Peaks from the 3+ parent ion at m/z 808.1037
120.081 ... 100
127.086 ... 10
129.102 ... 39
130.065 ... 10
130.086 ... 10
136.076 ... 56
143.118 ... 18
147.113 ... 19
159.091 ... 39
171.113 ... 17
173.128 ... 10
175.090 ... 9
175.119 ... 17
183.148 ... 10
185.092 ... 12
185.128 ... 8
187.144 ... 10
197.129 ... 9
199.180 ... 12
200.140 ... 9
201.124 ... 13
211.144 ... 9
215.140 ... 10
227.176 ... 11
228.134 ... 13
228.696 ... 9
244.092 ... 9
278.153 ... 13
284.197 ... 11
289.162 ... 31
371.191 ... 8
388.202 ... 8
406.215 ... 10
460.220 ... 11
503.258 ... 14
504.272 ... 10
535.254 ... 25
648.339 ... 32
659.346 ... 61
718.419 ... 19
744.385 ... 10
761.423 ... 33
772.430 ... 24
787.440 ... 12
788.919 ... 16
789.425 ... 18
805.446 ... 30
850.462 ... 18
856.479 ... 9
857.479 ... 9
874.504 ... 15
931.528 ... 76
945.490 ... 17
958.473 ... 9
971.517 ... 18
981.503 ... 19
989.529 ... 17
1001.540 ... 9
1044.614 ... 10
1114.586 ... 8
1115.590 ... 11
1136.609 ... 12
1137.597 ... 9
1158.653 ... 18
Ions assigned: Imm-F (120.081), y1-H2O (129.102), y1-NH3 (130.086), int LG-CO (143.118), y1 (147.113), int LG (171.113), int LS-CO (173.128), int SP (185.092), int TL-CO (187.144), int TL-H2O (197.129), int LL-CO (199.180), int NL-CO (200.140), int LS (201.124), int TL (215.140), int LL (227.176), int NL (228.134), y2 (278.153), int LGL (284.197), int IEQ (371.191), y3-H2O (388.202), y3 (406.215), int PSFQ (460.220), int FQNL (503.258), y4 (535.254), y5 (648.339), b6 (718.419), y6 (761.423), b7-H2O (787.440), b7 (805.446), y7-NH3 (857.479), y7 (874.504), y8 (931.528), b9-H2O (971.517), b9 (989.529), y9 (1044.614), b10 (1136.609), y10 (1158.653)
Best hit: KLDFTLSPSFQNLGLLIEQMK
Reliability: very strong
Calculated mass: 2421.2978 Da | Precursor mass error: -3.5 ppm

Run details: Proteins were subjected to digestion with trypsin. The spectra come from Q Exactive HF, and fragmentation was by HCD.